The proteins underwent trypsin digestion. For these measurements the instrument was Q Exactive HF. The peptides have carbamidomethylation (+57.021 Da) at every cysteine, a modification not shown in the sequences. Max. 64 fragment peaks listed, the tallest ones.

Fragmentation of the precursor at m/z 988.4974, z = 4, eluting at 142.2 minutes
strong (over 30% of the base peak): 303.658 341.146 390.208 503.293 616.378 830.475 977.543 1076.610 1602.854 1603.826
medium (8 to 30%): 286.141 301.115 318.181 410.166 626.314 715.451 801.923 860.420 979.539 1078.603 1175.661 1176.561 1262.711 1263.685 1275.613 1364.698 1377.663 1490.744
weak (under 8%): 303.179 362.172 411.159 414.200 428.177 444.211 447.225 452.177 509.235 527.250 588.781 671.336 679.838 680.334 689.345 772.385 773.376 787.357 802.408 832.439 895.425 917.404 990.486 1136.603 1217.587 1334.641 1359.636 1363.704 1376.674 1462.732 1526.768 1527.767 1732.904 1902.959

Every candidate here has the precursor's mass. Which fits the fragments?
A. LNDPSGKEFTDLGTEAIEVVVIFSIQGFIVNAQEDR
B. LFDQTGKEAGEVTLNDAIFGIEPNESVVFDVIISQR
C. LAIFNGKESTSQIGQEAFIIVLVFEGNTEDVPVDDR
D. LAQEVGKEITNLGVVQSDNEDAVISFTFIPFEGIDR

(B)
Matched b and y ions stand at 1 for A, 21 for B, 0 for C and 1 for D.

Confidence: probable
Matched peaks: internal GEV at 286.141, internal NDA at 301.115, y2 at 303.179, internal IFG at 318.181, internal EPN at 341.146, internal VFD at 362.172, y3 at 390.208, internal LNDA at 414.200, internal PNES at 428.177, internal TLND at 444.211, internal DAIF at 447.225, y4 at 503.293, internal PNESV at 527.250, b11^2+ at 588.781, y5 at 616.378, internal PNESVV at 626.314, b13-18^2+ at 679.838, b13-17^2+ at 680.334, y6 at 715.451, b7-18 at 772.385, b7-17 at 773.376, y14^2+ at 801.923, b15^2+ at 802.408, y7 at 830.475, b17^2+ at 895.425, y8 at 977.543, b9 at 990.486, y9 at 1076.610, y10 at 1175.661, b11 at 1176.561, y11 at 1262.711, b12 at 1275.613, b13-17 at 1359.636, b13 at 1376.674, y14 at 1602.854, b15 at 1603.826, b18 at 1902.959